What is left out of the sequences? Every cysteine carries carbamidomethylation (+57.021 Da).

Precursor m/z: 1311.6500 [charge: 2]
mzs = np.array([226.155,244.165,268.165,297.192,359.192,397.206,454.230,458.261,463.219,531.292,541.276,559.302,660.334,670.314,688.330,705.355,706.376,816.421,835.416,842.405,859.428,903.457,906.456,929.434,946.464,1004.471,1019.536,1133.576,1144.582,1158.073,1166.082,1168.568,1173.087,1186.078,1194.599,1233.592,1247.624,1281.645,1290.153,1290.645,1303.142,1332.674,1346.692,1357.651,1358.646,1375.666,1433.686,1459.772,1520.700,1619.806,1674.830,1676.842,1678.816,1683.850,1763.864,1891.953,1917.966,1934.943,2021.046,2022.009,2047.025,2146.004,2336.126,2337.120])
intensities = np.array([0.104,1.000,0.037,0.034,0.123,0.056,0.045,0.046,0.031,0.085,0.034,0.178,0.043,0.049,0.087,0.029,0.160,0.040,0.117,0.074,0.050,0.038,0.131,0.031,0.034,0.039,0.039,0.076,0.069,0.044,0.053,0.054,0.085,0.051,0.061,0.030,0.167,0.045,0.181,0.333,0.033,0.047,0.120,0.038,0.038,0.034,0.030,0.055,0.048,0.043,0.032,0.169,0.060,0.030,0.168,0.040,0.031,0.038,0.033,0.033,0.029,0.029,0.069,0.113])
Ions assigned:
244.17,y2 +PK
359.19,y3 +D
458.26,y4 +V
559.30,y5 +T
706.38,y6 +F
835.42,y7 +E
906.46,y8 +A
1019.54,y9 +L
1133.58,y10 +N
1247.62,y11 +N
1346.69,y12 +V
1459.77,y13 +I
1619.81,y14 +C
1676.84,y15 +G
1763.86,y16 +S
1891.95,y17 +K
1144.58,y21++
1173.09,y22++ +G
859.43,b8
946.46,b9 +S
1375.67,b13
688.33,b13++
226.16,y2-H2O
842.41,b8-NH3
929.43,b9-NH3
1357.65,b13-H2O
1358.65,b13-NH3
1303.14,precursor-NH3++
268.17,int. PGL
397.21,int. PGLE
463.22,int. FTVD
Putative peptide: (+43.01)-AYGPGLEKSGCIVNNLAEFTVDPK
Est. probability: 70%
Runners-up: AYGPGLEK(+43.01)SGCIVNNLAEFTVDPK (prob. 30%)
The doubt is over which residue is modified.
Protein match: Filamin-B (FLNB, O75369); Location: 650-673; Species: Homo sapiens

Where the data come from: Sample from Homo sapiens. Proteolytic enzyme: trypsin. These are HCD spectra.